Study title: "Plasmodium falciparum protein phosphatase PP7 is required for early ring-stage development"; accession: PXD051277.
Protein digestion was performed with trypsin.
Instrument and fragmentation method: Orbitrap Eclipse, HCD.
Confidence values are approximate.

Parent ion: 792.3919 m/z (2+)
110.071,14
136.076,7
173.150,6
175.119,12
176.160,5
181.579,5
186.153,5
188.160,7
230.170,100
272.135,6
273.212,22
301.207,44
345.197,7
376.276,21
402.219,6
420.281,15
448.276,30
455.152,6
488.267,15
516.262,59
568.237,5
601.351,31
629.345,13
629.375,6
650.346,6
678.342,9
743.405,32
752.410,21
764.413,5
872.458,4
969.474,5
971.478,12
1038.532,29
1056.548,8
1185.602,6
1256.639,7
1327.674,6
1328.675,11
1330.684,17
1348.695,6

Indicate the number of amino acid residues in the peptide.
Length: 11 residues.

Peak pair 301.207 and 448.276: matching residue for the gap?
The residue matching the gap of 147.069 is phenylalanine (F), residue mass 147.068.

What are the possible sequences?
1. (+229.16)-AFPS(+79.97)NENILNR, probability 99%

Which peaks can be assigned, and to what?
y1 at 175.119 | y5 at 629.375 | y7 at 872.458 | b1 at 301.207 | b2 at 448.276 | y2-17 at 272.135 | y9-98 at 1038.532 | y10-98 at 1185.602 | b7-98 at 971.478 | a1 at 273.212 | a2 at 420.281 | parent-98^2 at 743.405 | intact tag at 230.170

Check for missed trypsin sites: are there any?
None present.

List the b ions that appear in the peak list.
b1 and b2.

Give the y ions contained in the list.
y1, y5 and y7.

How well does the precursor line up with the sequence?
From the calculated m/z, 792.3927, an error of -1.0 ppm follows.